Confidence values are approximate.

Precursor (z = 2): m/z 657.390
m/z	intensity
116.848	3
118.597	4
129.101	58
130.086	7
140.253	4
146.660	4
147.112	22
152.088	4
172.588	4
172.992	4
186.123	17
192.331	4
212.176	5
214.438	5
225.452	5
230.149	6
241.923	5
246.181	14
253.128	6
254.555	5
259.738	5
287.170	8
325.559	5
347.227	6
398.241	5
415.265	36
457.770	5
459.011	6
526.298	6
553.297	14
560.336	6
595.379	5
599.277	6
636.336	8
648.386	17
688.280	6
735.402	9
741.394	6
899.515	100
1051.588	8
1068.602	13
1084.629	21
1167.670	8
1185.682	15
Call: KTGKPLENVTVK - 99%
Modifications: none
Formula: C58H104N16O18
Monoisotopic mass: 1312.7715 Da
Protein's organism: Flavobacterium johnsoniae
Precursor neutral mass: 1312.765 Da
Fragment assignments:
147.112 → y1
246.181 → y2
347.227 → y3
560.336 → y5
899.515 → y8
1084.629 → y10
1185.682 → y11
230.149 → b2
287.170 → b3
415.265 → b4
1068.602 → b10
1167.670 → b11
129.101 → y1-H2O
130.086 → y1-NH3
398.241 → b4-NH3
648.386 → parent-H2O²⁺
186.123 → internal-GK
553.297 → internal-PLENV

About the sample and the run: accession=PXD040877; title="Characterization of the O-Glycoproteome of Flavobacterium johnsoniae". The origin of the sample is Flavobacterium johnsoniae UW101. Sample details: strain: UW101; material: soluble fraction; extract: SDS-PAGE gel bands, trypsin digest. Digest: trypsin. Instrument | Orbitrap Fusion Lumos.